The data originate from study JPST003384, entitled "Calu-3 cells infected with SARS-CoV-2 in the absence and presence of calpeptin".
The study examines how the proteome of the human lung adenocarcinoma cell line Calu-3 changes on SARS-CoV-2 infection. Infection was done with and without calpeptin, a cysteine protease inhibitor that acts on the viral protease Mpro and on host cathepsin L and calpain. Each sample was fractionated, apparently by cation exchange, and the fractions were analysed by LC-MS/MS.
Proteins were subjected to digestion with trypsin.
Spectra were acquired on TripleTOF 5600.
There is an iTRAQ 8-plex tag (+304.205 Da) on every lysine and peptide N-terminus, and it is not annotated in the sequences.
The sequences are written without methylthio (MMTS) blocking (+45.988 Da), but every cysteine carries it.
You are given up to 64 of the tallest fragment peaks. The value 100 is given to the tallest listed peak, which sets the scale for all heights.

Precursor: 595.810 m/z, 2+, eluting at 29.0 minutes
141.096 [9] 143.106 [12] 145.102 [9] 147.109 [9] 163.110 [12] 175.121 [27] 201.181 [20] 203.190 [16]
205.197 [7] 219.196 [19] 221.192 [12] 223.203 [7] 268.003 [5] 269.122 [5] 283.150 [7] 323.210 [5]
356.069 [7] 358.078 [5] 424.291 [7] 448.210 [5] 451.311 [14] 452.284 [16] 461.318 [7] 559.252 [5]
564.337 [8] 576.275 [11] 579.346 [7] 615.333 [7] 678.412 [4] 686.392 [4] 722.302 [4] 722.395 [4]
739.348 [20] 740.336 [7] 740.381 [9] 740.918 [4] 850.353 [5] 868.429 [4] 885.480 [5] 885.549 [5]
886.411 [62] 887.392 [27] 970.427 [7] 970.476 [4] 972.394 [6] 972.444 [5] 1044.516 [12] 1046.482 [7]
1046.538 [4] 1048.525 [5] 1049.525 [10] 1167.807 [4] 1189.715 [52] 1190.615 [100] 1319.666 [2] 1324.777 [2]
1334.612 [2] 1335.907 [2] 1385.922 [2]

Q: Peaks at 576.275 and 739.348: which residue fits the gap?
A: Here the gap is 163.073, a match for tyrosine (Y) with its residue mass of 163.063.

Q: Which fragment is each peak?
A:
mz,ion
175.121,y1 +R
448.210,y4 +GSE
576.275,y6 +AG
739.348,y7 +Y
452.284,b1 +F
615.333,b2 +Y
686.392,b3 +A
559.252,y6-NH3
722.302,y7-NH3
424.291,a1
1190.615,precursor

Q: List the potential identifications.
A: FYAGGSER - 98%

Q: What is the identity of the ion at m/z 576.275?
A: m/z: 576.275 | Ion: y6 | Description: the last 6 residues (AGGSER), charge 1+

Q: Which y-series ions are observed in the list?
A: y1, y4, y6 and y7.